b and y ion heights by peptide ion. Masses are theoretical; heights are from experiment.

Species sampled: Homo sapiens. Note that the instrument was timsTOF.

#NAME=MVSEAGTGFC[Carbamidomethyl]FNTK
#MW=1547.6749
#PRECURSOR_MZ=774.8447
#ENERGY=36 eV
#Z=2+
#m/z | RelativeIntensity | annotation
1031.462 | 1.000 | y9
974.440 | 0.659 | y8
318.148 | 0.654 | b3
733.319 | 0.643 | b8
362.203 | 0.598 | y3
873.392 | 0.581 | y7
447.191 | 0.475 | b4
669.302 | 0.469 | y5
509.272 | 0.430 | y4
1318.573 | 0.397 | y12
575.249 | 0.385 | b6
816.371 | 0.369 | y6
676.297 | 0.246 | b7
518.228 | 0.224 | b5
1102.499 | 0.168 | y10
1231.541 | 0.162 | y11

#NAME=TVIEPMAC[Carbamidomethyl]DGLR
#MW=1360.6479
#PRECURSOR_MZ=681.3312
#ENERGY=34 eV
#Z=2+
#m/z | RelativeIntensity | annotation
919.412 | 1.000 | y8
1048.455 | 0.610 | y9
691.319 | 0.303 | y6
443.250 | 0.281 | b4
620.282 | 0.225 | y5
1161.539 | 0.212 | y10
345.224 | 0.188 | y3
540.303 | 0.154 | b5
314.207 | 0.141 | b3
902.411 | 0.115 | b8
460.251 | 0.104 | y4
822.360 | 0.091 | y7
1260.608 | 0.089 | y11

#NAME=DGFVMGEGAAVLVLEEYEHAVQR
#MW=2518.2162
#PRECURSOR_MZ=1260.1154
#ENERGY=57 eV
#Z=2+
#m/z | RelativeIntensity | annotation
419.193 | 1.000 | b4
320.124 | 0.981 | b3
793.319 | 0.716 | b8
1485.770 | 0.679 | y12
739.385 | 0.615 | y6
864.356 | 0.468 | b9
402.246 | 0.422 | y3
473.283 | 0.422 | y4
736.297 | 0.422 | b7
902.448 | 0.422 | y7
1372.686 | 0.413 | y11
610.342 | 0.404 | y5
1031.490 | 0.395 | y8
935.393 | 0.367 | b10
1034.461 | 0.358 | b11
1584.838 | 0.339 | y13
1160.533 | 0.330 | y9
1273.617 | 0.275 | y10